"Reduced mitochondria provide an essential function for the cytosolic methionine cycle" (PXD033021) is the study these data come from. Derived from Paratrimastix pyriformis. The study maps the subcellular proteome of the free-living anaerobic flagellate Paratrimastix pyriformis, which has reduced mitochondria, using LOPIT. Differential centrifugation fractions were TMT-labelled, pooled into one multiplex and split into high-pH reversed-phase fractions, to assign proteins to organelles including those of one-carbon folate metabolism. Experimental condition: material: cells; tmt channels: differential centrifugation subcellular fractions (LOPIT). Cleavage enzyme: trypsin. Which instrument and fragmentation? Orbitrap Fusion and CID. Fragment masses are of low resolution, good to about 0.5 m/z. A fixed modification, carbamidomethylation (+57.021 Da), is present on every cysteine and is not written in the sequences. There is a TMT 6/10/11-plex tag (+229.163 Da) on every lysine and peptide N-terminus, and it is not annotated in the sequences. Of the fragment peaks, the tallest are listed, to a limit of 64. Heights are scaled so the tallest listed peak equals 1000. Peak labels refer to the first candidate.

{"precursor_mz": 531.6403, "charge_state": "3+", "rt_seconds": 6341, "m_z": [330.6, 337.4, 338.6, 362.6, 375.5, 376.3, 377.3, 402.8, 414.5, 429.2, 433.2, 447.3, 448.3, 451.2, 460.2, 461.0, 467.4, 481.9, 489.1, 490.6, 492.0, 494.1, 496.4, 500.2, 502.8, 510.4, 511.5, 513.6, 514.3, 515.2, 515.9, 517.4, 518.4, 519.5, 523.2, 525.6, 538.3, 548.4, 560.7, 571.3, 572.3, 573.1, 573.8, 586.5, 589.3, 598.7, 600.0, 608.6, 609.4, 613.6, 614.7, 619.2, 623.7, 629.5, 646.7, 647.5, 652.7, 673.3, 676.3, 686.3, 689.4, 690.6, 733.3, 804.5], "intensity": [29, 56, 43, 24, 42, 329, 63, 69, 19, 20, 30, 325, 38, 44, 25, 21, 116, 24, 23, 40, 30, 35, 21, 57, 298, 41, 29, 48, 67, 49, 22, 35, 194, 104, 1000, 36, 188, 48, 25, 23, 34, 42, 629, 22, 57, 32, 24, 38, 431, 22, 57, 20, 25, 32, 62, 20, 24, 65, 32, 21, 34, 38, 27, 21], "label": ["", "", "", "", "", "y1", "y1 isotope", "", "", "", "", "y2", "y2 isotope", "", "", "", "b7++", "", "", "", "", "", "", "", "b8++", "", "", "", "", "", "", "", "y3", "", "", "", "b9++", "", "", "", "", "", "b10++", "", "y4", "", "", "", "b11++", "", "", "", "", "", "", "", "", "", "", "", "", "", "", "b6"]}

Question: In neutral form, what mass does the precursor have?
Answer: It is 1591.899 Da, since (m/z − 1.00728) × 3 gives that value.

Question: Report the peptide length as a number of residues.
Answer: Number of residues: 12.

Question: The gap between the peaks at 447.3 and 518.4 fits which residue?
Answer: The gap equals 71.1 and corresponds to alanine (A), which has a residue mass of 71.0.

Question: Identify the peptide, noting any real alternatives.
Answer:
1. LDAFGAEAAAAK [confident]